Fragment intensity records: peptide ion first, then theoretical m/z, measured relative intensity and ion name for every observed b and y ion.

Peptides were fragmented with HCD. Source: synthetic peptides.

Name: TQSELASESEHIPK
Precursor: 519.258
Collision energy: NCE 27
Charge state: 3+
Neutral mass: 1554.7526
147.113 ... 30 <y1> / 230.114 ... 340 <b2> / 244.166 ... 290 <y2> / 317.146 ... 30 <b3> / 355.695 ... 30 <y6(2+)>
357.250 ... 40 <y3> / 420.217 ... 20 <y7(2+)> / 446.188 ... 20 <b4> / 463.733 ... 100 <y8(2+)> / 494.309 ... 30 <y4>
499.251 ... 150 <y9(2+)> / 555.793 ... 170 <y10(2+)> / 559.272 ... 20 <b5> / 600.262 ... 20 <b11(2+)> / 620.314 ... 90 <y11(2+)>
623.351 ... 30 <y5> / 663.830 ... 999 <y12(2+)> / 710.383 ... 110 <y6> / 727.860 ... 50 <y13(2+)> / 839.426 ... 70 <y7>
926.458 ... 210 <y8> / 997.495 ... 160 <y9> / 1110.579 ... 60 <y10>

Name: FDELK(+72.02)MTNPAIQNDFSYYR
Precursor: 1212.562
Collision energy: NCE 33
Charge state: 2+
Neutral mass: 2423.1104
175.119 ... 142 <y1> / 263.103 ... 256 <b2> / 338.182 ... 76 <y2> / 392.145 ... 324 <b3> / 501.246 ... 56 <y3>
505.229 ... 103 <b4> / 588.278 ... 126 <y4> / 687.328 ... 35 <y11(2+)> / 705.345 ... 67 <b5> / 735.346 ... 333 <y5>
850.373 ... 70 <y6> / 964.416 ... 142 <y7> / 1092.474 ... 415 <y8> / 1205.559 ... 150 <y9> / 1276.596 ... 73 <y10>
1373.648 ... 999 <y11> / 1487.691 ... 252 <y12> / 1588.739 ... 309 <y13> / 1719.780 ... 254 <y14>

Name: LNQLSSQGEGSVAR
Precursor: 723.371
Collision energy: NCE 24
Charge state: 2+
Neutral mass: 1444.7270
175.119 ... 80 <y1> / 228.134 ... 150 <b2> / 246.156 ... 110 <y2> / 345.224 ... 30 <y3> / 356.193 ... 589 <b3>
432.257 ... 50 <y4> / 469.277 ... 210 <b4> / 489.278 ... 170 <y5> / 556.309 ... 70 <b5> / 609.807 ... 250 <y12(2+)>
618.321 ... 60 <y6> / 643.341 ... 30 <b6> / 666.829 ... 60 <y13(2+)> / 675.342 ... 440 <y7> / 771.400 ... 60 <b7>
803.401 ... 200 <y8> / 890.433 ... 380 <y9> / 957.464 ... 40 <b9> / 977.465 ... 999 <y10> / 1090.549 ... 360 <y11>
1218.607 ... 120 <y12>

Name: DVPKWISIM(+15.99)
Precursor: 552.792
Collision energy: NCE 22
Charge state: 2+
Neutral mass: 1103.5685
166.053 ... 180 <y1> / 215.103 ... 130 <b2> / 279.137 ... 40 <y2> / 366.169 ... 60 <y3> / 445.744 ... 999 <y7(2+)>
665.333 ... 10 <y5> / 739.414 ... 40 <b6> / 826.446 ... 30 <b7> / 890.480 ... 320 <y7> / 939.530 ... 80 <b8>

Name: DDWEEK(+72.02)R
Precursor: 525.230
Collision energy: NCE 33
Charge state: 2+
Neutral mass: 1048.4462
175.119 ... 255 <y1> / 231.061 ... 100 <b2> / 375.235 ... 325 <y2> / 410.203 ... 49 <y5(2+)> / 417.140 ... 38 <b3>
504.278 ... 607 <y3> / 546.183 ... 11 <b4> / 633.320 ... 999 <y4> / 819.400 ... 403 <y5> / 934.427 ... 12 <y6>

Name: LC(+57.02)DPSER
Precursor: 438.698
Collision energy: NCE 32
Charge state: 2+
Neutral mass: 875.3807
175.119 ... 120 <y1> / 274.122 ... 80 <b2> / 304.162 ... 10 <y2> / 382.156 ... 20 <y6(2+)> / 389.149 ... 20 <b3>
391.194 ... 20 <y3> / 488.246 ... 999 <y4> / 603.273 ... 210 <y5> / 763.304 ... 230 <y6>

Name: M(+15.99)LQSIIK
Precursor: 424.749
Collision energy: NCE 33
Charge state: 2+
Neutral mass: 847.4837
147.113 ... 999 <y1> / 260.197 ... 573 <y2> / 261.127 ... 147 <b2> / 373.281 ... 82 <y3> / 389.185 ... 176 <b3>
460.313 ... 296 <y4> / 476.217 ... 69 <b4> / 588.372 ... 325 <y5> / 701.456 ... 162 <y6> / 702.385 ... 226 <b6>

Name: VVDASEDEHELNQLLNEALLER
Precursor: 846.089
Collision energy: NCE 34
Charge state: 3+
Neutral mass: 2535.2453
175.119 ... 698 <y1> / 199.144 ... 322 <b2> / 304.162 ... 161 <y2> / 314.171 ... 519 <b3> / 385.208 ... 71 <b4>
417.246 ... 177 <y3> / 472.240 ... 73 <b5> / 530.330 ... 107 <y4> / 601.367 ... 366 <y5> / 669.794 ... 61 <b12(2+)>
730.409 ... 276 <y6> / 733.823 ... 66 <b13(2+)> / 844.452 ... 999 <y7> / 846.907 ... 128 <b15(2+)> / 957.536 ... 889 <y8>
968.492 ... 78 <y16(2+)> / 1070.620 ... 335 <y9> / 1076.529 ... 147 <y18(2+)> / 1111.454 ... 86 <b10> / 1112.048 ... 90 <y19(2+)>
1169.562 ... 331 <y20(2+)> / 1198.679 ... 132 <y10> / 1312.722 ... 295 <y11> / 1338.581 ... 137 <b12> / 1425.806 ... 333 <y12>
1466.639 ... 163 <b13> / 1554.849 ... 210 <y13> / 1579.724 ... 69 <b14>

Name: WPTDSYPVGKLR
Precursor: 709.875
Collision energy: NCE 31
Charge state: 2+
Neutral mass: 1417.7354
175.119 ... 140 <y1> / 284.139 ... 100 <b2> / 288.203 ... 70 <y2> / 335.224 ... 70 <y6(2+)> / 385.187 ... 100 <b3>
416.298 ... 20 <y3> / 416.756 ... 20 <y7(2+)> / 473.319 ... 120 <y4> / 500.214 ... 70 <b4> / 517.785 ... 20 <y9(2+)>
568.309 ... 150 <y10(2+)> / 572.388 ... 60 <y5> / 587.246 ... 10 <b5> / 616.835 ... 919 <y11(2+)> / 669.441 ... 999 <y6>
750.309 ... 30 <b6> / 832.504 ... 240 <y7> / 919.536 ... 330 <y8> / 1034.563 ... 310 <y9> / 1135.611 ... 500 <y10>
1232.663 ... 320 <y11>